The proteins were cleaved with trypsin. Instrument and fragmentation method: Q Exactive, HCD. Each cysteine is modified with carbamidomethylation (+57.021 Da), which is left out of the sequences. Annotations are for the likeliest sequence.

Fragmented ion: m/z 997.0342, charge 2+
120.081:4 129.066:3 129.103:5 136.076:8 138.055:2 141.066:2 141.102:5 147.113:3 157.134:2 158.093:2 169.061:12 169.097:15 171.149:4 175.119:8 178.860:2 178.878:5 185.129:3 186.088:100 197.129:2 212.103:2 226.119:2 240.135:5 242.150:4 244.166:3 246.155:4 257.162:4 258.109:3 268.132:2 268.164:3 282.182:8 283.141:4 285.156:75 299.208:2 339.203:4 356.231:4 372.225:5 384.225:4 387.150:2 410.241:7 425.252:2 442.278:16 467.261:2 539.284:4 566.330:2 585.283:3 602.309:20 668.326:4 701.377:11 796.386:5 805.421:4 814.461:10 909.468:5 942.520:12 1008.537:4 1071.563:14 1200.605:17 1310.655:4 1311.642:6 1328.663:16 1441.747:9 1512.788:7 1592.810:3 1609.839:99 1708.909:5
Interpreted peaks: 186.088 -> b2+, 1609.839 -> y14+, 285.156 -> b3+, 602.309 -> y5+, 1200.605 -> y10+, 442.278 -> y4+, 1328.663 -> y11+, 169.097 -> int. PA, 1071.563 -> y9+, 169.061 -> b2-NH3+, 942.520 -> y8+, 701.377 -> y6+, 814.461 -> y7+, 1441.747 -> y12+, 175.119 -> y1+, 282.182 -> int. PAL, 410.241 -> int. PALQ, 1512.788 -> y13+, 1311.642 -> y11-NH3+, 141.102 -> int. PA-CO, 1708.909 -> y15+, 356.231 -> a4+, 384.225 -> b4+, 539.284 -> int. PALQE, 1310.655 -> y11-H2O+, 805.421 -> y14++, 668.326 -> int. PALQEE, 246.155 -> y2+, 257.162 -> a3+, 242.150 -> int. LQ, 1592.810 -> y14-NH3+, 268.164 -> int. VPA, 258.109 -> int. QE, 585.283 -> y5-NH3+, 185.129 -> int. AL, 268.132 -> b3-NH3+, 425.252 -> y4-NH3+, 157.134 -> int. AL-CO, 387.150 -> int. QEE, 197.129 -> int. VP, 158.093 -> a2+
Best hit: GQVVPALQEEQLVCPVAR
Assignment confidence: 0.99
Modifications: only the fixed ones; Theoretical neutral mass: 1992.0462 Da; Bonds covered: 15 of 17; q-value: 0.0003; Residues whose order the peaks leave open: G1-Q2, P15-V16